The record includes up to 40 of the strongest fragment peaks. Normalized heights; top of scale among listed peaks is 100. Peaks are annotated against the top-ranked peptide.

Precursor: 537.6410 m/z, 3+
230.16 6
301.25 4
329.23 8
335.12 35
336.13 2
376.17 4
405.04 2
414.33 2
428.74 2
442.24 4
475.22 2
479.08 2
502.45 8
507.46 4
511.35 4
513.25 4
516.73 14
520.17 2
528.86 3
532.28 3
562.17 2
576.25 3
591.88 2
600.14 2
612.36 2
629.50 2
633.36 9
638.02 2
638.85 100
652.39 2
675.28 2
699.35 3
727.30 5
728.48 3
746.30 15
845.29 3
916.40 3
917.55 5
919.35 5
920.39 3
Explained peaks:
335.12: y2
638.85: b8++
Peptide call: [TMT6plex]-K[TMT6plex]VGLTGFDC[Carbamidomethyl]R
Reliability: 0.90
Molecular formula: C65[13C]8H121N17[15N]2O19S; Precursor error: -0.3 ppm; Intensity explained: 47%; Bond coverage: 1 of 9; Protein's organism: Mus musculus

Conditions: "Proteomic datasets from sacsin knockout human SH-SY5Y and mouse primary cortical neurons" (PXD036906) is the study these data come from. Derived from Mus musculus. Digestion: trypsin. Tandem mass spectra were obtained by CID. Low-resolution MS/MS; allow 0.5 m/z on fragment masses.